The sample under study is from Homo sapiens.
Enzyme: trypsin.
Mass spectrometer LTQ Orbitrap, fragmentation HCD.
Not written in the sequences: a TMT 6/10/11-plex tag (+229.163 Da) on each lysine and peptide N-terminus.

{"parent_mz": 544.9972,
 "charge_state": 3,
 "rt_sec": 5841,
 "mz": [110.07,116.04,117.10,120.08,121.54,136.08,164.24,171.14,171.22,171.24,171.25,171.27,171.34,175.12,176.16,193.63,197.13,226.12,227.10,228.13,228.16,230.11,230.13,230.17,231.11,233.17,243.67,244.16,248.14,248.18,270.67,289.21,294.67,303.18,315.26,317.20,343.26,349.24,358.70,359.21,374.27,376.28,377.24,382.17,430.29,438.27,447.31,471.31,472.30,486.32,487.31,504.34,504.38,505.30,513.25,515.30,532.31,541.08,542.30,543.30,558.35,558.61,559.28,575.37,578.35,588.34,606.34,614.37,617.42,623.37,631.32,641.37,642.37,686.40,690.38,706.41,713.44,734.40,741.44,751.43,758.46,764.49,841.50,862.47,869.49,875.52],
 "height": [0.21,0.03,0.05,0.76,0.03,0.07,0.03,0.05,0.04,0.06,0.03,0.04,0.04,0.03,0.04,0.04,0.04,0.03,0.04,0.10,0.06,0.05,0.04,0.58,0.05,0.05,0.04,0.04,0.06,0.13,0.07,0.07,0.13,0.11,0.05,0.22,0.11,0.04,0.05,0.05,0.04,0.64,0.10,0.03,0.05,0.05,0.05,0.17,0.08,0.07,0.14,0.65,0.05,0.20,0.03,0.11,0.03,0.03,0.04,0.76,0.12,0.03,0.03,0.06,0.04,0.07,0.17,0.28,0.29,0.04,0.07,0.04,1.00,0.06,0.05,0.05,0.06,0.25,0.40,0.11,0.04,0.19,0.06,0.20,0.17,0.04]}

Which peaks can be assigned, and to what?
* 376.28 = y1 +K
* 504.34 = y2 +Q
* 617.42 = y3 +L
* 764.49 = y4 +F
* 317.20 = b1 +S
* 543.30 = b3 +PE
* 642.37 = b4 +V
* 741.44 = b5 +V
* 869.49 = b6 +Q
* 486.32 = y2-H2O
* 487.31 = y2-NH3
* 244.16 = y2-NH3++
* 875.52 = y5-NH3
* 289.21 = a1
* 515.30 = a3
* 614.37 = a4
* 713.44 = a5
* 841.50 = a6
* 227.10 = int. PE
* 228.13 = int. VQ
* 120.08 = immonium F
* 230.17 = cleaved tag

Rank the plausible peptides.
1. SPEVVQFLQK 99%

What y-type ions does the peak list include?
y1, y2, y3 and y4.